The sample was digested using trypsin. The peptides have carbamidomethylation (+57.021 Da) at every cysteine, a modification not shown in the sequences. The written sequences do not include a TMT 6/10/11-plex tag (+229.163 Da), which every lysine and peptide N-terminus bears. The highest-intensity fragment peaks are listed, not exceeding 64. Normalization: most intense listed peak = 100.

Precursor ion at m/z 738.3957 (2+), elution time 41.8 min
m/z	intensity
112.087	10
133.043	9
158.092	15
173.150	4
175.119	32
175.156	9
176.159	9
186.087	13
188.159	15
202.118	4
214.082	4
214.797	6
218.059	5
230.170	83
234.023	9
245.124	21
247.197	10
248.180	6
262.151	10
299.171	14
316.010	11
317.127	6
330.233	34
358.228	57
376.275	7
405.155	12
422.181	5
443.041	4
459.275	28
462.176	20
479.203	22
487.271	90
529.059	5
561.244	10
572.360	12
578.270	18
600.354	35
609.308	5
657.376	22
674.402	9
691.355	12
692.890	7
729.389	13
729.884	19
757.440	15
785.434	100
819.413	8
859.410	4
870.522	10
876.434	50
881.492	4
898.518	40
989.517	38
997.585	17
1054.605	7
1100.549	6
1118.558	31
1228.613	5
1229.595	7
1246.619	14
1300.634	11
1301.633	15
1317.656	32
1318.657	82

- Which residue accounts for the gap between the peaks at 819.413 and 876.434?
  The peaks are 57.021 apart, matching glycine (G) with residue mass 57.021.

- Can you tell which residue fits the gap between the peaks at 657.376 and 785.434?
  It works out to 128.058, which fits glutamine (Q) (residue mass 128.059).

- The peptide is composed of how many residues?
  The peptide is 11 residues long.

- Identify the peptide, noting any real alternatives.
  #1 QEIGQIVGCSR (confidence 0.99)

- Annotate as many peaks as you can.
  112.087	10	immonium R-NH3
133.043	9	immonium C(cam)
158.092	15	y1-NH3+
173.150	4	none
175.119	32	y1+
175.156	9	none
176.159	9	none
186.087	13	int(GQ)
188.159	15	none
202.118	4	none
214.082	4	none
214.797	6	none
218.059	5	int(GC)
230.170	83	whole tag
234.023	9	none
245.124	21	y2-NH3+
247.197	10	none
248.180	6	none
262.151	10	y2+
299.171	14	int(IGQ)
316.010	11	none
317.127	6	int(VGC)
330.233	34	a1+
358.228	57	b1+
376.275	7	none
405.155	12	y3-NH3+
422.181	5	y3+
443.041	4	none
459.275	28	a2+
462.176	20	y4-NH3+
479.203	22	y4+
487.271	90	b2+
529.059	5	none
561.244	10	y5-NH3+
572.360	12	a3+
578.270	18	y5+
600.354	35	b3+
609.308	5	none
657.376	22	b4+
674.402	9	none
691.355	12	y6+
692.890	7	none
729.389	13	p-H2O++
729.884	19	p-NH3++
757.440	15	a5+
785.434	100	b5+
819.413	8	y7+
859.410	4	y8-NH3+
870.522	10	a6+
876.434	50	y8+
881.492	4	b6-NH3+
898.518	40	b6+
989.517	38	y9+
997.585	17	b7+
1054.605	7	b8+
1100.549	6	y10-H2O+
1118.558	31	y10+
1228.613	5	none
1229.595	7	none
1246.619	14	none
1300.634	11	none
1301.633	15	none
1317.656	32	none
1318.657	82	none

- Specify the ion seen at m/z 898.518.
  The peak at m/z 898.518 belongs to b6+, i.e. the first 6 residues (QEIGQI), charge 1+.

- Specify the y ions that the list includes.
  y1, y2, y3, y4, y5, y6, y7, y8, y9 and y10.

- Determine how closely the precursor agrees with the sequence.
  The deviation from the calculated m/z of 738.3955 is +0.2 ppm.